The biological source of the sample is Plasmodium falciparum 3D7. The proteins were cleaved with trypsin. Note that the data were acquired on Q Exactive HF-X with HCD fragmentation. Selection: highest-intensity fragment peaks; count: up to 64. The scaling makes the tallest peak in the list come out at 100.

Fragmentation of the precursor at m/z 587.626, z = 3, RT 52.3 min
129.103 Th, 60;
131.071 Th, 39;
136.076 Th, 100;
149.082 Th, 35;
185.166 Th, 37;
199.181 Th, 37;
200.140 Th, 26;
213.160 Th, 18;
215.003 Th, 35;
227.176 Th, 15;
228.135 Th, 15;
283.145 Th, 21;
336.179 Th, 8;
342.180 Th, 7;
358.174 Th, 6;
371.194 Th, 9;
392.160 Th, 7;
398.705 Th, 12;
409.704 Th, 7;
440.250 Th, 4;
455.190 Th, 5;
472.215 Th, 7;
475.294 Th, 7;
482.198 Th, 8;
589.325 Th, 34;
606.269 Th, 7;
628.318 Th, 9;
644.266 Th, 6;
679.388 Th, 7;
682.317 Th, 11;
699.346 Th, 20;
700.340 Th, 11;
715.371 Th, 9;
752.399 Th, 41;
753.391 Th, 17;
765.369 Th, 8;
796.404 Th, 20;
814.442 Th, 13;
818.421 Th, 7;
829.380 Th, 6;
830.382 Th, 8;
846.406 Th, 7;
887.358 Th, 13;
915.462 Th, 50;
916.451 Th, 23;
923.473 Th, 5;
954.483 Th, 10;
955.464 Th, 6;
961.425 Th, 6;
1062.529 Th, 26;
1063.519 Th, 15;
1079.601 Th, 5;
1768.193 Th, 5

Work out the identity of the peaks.
mz,ion
475.294,y4
752.399,y6
915.462,y7
1062.529,y8
358.174,b3
472.215,b4
699.346,b6
846.406,b7
129.103,y1-H2O
455.190,b4-NH3
682.317,b6-NH3
829.380,b7-NH3
818.421,a7
342.180,int NNI
392.160,int YNN
136.076,immonium Y

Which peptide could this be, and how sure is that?
DKNNNIFYYNNLTK
Assignment confidence: high

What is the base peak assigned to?
What appears at m/z 136.076 is immonium Y, namely the immonium ion of tyrosine.

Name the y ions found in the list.
y4, y6, y7 and y8.

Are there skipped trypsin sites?
The count is 1, after K2.